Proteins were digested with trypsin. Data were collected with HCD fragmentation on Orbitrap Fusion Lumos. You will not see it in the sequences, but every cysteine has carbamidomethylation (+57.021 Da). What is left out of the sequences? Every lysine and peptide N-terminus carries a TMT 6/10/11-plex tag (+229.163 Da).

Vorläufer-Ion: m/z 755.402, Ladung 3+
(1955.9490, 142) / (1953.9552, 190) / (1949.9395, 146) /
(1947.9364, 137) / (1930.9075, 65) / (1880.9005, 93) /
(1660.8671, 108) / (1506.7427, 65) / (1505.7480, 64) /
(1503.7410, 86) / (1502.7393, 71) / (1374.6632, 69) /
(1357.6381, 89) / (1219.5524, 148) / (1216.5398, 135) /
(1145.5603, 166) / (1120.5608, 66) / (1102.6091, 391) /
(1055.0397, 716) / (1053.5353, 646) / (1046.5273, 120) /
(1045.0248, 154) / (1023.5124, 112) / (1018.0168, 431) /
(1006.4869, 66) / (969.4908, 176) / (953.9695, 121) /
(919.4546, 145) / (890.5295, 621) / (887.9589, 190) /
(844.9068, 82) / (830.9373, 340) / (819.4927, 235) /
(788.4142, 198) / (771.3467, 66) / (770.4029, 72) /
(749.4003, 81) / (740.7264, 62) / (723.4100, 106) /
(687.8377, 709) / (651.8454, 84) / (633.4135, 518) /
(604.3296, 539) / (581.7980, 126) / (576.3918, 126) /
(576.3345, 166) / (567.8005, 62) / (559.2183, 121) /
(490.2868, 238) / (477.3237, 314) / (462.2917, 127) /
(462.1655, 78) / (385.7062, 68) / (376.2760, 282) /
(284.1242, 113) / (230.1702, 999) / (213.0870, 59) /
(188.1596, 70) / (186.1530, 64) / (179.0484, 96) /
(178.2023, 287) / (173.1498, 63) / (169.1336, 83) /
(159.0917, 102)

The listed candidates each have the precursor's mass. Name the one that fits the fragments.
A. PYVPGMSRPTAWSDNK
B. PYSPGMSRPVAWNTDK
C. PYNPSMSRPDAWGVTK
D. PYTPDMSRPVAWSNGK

C, which is PYNPSMSRPDAWGVTK.

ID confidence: 99%
Peak labels:
mz,ion
376.2760,y1
477.3237,y2
576.3918,y3
633.4135,y4
819.4927,y5
890.5295,y6
1102.6091,y8
1660.8671,y13
830.9373,y13++
887.9589,y14++
969.4908,y15++
490.2868,b2
604.3296,b3
788.4142,b5
919.4546,b6
1006.4869,b7
581.7980,b8++
1374.6632,b10
687.8377,b10++
844.9068,b13++
770.4029,b5-H2O
1145.5603,b8-NH3
1357.6381,b10-NH3
462.2917,a2
576.3345,a3
749.4003,precursor-H2O+++
213.0870,int. PD
284.1242,int. PDA
159.0917,immonium W
230.1702,cleaved tag